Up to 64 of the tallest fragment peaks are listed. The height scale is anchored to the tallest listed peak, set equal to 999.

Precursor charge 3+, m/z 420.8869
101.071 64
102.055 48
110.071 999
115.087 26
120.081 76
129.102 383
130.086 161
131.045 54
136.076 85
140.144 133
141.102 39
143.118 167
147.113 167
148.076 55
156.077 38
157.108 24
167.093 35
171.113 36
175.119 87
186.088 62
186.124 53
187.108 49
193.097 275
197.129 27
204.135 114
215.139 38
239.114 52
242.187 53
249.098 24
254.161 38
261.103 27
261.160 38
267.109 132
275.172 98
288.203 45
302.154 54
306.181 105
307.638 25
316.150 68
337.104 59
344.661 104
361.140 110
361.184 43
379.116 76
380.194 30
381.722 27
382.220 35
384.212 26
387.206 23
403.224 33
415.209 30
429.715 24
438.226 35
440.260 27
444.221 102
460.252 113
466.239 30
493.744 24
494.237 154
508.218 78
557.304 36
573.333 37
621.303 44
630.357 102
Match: HEINHGIGQAGK
Posterior probability: 0.99
Alternative assignments: none in contention
PTMs: none
Calculated monoisotopic mass: 1259.6371 Da
Intensity explained: 62%
Cleavages seen: 10 of 11
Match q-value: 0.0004
Source protein: Suprabasin (SBSN, Q6UWP8)
Position in protein: 99-110
Neutral mass: 1259.639 Da
Residues the ladder does not order: H1-E2
Fragment annotation:
101.071,imm. Q
102.055,imm. E
110.071,imm. H
129.102,y1-H2O
130.086,y1-NH3
143.118,internal GI-CO
147.113,y1
171.113,internal GI
186.088,internal GQ
186.124,y2-H2O
187.108,y2-NH3
204.135,y2
239.114,a2
249.098,b2-H2O
267.109,b2
275.172,y3
307.638,b5-NH3²⁺
316.150,b5²⁺
344.661,b6²⁺
380.194,b3
384.212,y8²⁺
415.209,parent-NH3³⁺
429.715,b8²⁺
460.252,y5
466.239,a4
493.744,b9²⁺
494.237,b4
573.333,y6
630.357,y7

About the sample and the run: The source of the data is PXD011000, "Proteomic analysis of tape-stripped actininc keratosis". The biological material was derived from Homo sapiens. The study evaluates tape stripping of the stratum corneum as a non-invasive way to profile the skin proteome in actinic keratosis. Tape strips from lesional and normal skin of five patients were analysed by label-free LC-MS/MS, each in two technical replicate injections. The sample: material: skin stratum corneum (tape strip); clinical group: actinic keratosis lesion. The sample was digested using trypsin. Instrument = Q Exactive; fragmentation = HCD.